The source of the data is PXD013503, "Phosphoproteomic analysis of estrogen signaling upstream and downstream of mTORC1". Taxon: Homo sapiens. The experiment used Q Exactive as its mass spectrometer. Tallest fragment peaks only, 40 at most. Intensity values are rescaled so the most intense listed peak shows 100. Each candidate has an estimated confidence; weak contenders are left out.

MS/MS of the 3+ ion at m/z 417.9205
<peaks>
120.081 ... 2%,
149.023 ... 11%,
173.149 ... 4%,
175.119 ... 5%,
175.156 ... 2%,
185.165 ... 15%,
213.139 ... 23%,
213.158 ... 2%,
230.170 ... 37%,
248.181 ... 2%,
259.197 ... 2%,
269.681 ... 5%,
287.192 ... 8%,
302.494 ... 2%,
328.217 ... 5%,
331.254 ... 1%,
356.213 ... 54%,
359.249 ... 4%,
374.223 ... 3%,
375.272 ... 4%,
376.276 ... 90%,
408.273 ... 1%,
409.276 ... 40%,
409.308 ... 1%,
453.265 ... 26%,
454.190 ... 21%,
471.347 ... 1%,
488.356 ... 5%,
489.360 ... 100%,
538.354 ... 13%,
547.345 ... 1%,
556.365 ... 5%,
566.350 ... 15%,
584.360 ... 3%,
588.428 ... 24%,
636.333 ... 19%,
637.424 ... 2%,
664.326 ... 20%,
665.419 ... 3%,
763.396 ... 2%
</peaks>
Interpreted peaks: 376.276 [y1+ +K(tmt)]; 489.360 [y2+ +L]; 588.428 [y3+ +V]; 287.192 [b1+ +(tmt)-G]; 454.190 [b2+ +S(ph)]; 664.326 [b4+ +PL]; 763.396 [b5+ +V]; 359.249 [y1-NH3+]; 471.347 [y2-H2O+]; 356.213 [b2-H3PO4+]; 453.265 [b3-H3PO4+]; 566.350 [b4-H3PO4+]; 665.419 [b5-H3PO4+]; 259.197 [a1+]; 636.333 [a4+]; 185.165 [internal-LV-CO]; 213.158 [internal-LV]; 230.170 [tag ion]
Top hit: (tmt)-GS(ph)PLVLK(tmt) - 99%
Modified residues: a TMT 6/10/11-plex tag on the N-terminus, phosphorylation on S2 and a TMT 6/10/11-plex tag on K7 | Mass error: -0.7 ppm | Cleavages seen: 5 of 6 | Taxon: Homo sapiens | Precursor neutral mass: 1250.740 Da | Residues the ladder does not order: P3-L4